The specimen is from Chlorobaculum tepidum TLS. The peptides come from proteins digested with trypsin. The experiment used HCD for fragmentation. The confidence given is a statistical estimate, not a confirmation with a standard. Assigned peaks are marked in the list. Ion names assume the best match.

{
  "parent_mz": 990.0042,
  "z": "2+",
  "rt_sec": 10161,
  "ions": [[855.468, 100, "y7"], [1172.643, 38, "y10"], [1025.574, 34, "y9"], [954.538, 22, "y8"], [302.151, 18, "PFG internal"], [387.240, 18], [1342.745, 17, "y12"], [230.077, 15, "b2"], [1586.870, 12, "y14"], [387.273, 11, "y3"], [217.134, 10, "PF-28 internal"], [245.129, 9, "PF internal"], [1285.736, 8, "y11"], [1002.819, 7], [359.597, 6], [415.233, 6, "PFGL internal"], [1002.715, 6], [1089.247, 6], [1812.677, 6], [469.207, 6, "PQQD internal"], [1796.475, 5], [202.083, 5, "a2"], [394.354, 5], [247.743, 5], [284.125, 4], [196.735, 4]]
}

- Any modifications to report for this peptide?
  No modification to report.

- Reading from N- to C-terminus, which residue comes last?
  Arginine, written R.

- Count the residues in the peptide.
  The peptide is 17 residues long.

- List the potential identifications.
  DNYPFGLFAVPQQDIVR, near certain

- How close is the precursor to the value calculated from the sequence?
  The calculated m/z comes out at 990.0047, for an error of -0.5 ppm.

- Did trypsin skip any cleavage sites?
  None were missed.

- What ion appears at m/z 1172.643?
  The m/z 1172.643 peak is y10, meaning the last 10 residues (FAVPQQDIVR), charge 1+.